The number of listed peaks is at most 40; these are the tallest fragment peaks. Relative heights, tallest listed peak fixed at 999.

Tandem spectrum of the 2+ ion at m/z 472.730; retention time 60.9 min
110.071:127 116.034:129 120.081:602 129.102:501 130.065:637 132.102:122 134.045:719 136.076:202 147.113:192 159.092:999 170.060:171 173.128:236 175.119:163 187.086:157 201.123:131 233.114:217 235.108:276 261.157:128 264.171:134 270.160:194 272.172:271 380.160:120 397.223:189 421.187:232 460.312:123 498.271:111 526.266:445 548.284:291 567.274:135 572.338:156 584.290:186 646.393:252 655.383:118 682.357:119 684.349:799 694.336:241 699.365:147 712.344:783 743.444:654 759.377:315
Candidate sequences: {"DFVYSWK": "good"}
Molecular formula: C47H61N9O12
Bond coverage: 2 of 6
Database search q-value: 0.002
Measured neutral mass: 943.445 Da
Fragment assignments: immonium F (120.081), y1-H2O (129.102), immonium Y (136.076), y1 (147.113), immonium W (159.092), a2 (235.108), y5 (682.357)

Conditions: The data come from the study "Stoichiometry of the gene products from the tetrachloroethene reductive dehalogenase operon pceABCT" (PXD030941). Digestion was done with trypsin. The spectra were recorded on Orbitrap Exploris 480.